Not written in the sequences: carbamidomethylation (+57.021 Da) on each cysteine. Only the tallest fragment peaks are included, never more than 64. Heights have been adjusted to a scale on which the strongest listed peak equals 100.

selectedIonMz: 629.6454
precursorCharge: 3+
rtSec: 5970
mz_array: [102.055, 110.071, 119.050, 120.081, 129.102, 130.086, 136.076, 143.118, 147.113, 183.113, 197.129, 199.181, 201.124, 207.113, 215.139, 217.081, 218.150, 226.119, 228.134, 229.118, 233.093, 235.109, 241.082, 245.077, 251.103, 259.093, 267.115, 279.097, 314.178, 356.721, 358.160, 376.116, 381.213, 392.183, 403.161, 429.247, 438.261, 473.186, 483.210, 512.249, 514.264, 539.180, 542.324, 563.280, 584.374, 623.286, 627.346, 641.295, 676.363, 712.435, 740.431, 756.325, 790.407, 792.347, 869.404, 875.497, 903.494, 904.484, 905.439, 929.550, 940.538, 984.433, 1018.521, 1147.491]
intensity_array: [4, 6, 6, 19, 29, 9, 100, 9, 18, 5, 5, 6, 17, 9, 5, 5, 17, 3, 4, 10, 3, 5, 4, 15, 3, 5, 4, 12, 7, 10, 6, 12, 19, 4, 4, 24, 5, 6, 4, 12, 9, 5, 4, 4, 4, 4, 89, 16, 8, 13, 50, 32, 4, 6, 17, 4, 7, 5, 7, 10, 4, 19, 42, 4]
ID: ILREDIYDLDEMYAK [very strong, 99%]
Calculated monoisotopic mass: 1885.9132 Da; Cleavages seen: 10 of 14; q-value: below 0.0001; Species: Helicobacter cinaedi; Precursor neutral mass: 1885.914 Da; Residues the ladder does not order: I1-D5
Peak labels: imm. Y = 136.076; b5 = 627.346; b6 = 740.431; b8 = 1018.521; y6 = 756.325; y1-H2O = 129.102; y3 = 381.213; y8 = 984.433; y1 = 147.113; y2 = 218.150; y2-NH3 = 201.124; y7 = 869.404; y5 = 641.295; ED internal = 245.077; a6 = 712.435; YD internal = 279.097; DEM internal = 376.116; y4 = 512.249; DI internal = 229.118; y1-NH3 = 130.086; LRED internal = 514.264; YA-CO internal = 207.113; b5 2+ = 314.178; b7 = 903.494; DLDE internal = 473.186; a2 = 199.181; EDI internal = 358.160; DEMY internal = 539.180; ED-CO internal = 217.081; YA internal = 235.109; a7 = 875.497; imm. E = 102.055; y5-H2O = 623.286; DIY internal = 392.183; y9 = 1147.491; YD-CO internal = 251.103

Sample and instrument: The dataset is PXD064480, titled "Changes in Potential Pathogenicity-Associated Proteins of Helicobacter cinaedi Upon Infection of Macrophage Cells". Source species: Helicobacter cinaedi CCUG 18818 = ATCC BAA-847. Experimental condition: strain: ATCC BAA-847. Digestion of the proteins employed trypsin. For these measurements the instrument was Q Exactive HF.